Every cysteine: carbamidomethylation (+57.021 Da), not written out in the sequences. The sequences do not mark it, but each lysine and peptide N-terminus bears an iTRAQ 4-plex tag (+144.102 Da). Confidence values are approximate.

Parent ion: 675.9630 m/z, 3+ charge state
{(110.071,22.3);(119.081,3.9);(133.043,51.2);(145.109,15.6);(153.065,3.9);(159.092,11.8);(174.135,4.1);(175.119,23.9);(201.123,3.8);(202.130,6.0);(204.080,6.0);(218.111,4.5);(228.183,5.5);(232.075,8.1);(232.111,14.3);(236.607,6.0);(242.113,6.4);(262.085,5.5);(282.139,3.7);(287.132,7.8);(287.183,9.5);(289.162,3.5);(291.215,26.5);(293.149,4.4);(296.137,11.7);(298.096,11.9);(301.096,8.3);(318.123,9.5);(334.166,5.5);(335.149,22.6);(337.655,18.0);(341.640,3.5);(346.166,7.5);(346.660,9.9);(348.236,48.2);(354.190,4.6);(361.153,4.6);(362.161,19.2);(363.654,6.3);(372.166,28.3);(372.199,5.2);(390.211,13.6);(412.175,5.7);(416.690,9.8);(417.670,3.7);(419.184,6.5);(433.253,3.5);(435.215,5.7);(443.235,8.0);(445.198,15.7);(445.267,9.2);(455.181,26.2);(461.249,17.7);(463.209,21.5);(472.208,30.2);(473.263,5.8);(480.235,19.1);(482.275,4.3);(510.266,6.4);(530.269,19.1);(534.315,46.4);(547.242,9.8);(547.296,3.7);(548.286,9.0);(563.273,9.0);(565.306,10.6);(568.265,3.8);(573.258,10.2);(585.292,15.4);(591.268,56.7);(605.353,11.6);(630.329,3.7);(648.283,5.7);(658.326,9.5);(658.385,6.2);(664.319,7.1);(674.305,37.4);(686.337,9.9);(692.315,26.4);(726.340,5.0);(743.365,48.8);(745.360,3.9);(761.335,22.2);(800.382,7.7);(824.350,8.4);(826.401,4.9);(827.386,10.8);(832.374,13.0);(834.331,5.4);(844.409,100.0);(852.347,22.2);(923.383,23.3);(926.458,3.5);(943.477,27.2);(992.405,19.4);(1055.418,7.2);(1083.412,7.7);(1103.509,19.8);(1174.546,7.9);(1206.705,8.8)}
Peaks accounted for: 175.119 y1 | 335.149 y2 | 472.208 y3 | 236.607 y3²⁺ | 585.292 y4 | 293.149 y4²⁺ | 686.337 y5 | 743.365 y6 | 844.409 y7 | 943.477 y8 | 1103.509 y9 | 1174.546 y10 | 202.130 b1 | 362.161 b2 | 463.209 b3 | 591.268 b4 | 692.315 b5 | 852.347 b6 | 923.383 b7 | 1083.412 b8 | 318.123 y2-NH3 | 455.181 y3-NH3 | 568.265 y4-NH3 | 726.340 y6-NH3 | 826.401 y7-H2O | 827.386 y7-NH3 | 926.458 y8-NH3 | 824.350 y14-NH3²⁺ | 445.198 b3-H2O | 573.258 b4-H2O | 674.305 b5-H2O | 834.331 b6-H2O | 174.135 a1 | 334.166 a2 | 435.215 a3 | 563.273 a4 | 664.319 a5 | 1055.418 a8 | 201.123 int VT | 204.080 int CA-CO | 232.075 int CA | 262.085 int CT | 298.096 int HC | 361.153 int CVT | 110.071 Imm-H | 133.043 Imm-C(cam) | 145.109 tag ion
Top hit: GCTQTCACVTGTIHCR
Certainty: very strong
Could also be: none in contention
Calculated mass: 2024.8771 Da
Intensity explained: 58%
Measured neutral mass: 2024.867 Da

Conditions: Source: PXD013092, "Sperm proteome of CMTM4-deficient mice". Organism(s): Mus musculus. Peptides were generated by digestion with trypsin. Acquired on Q Exactive.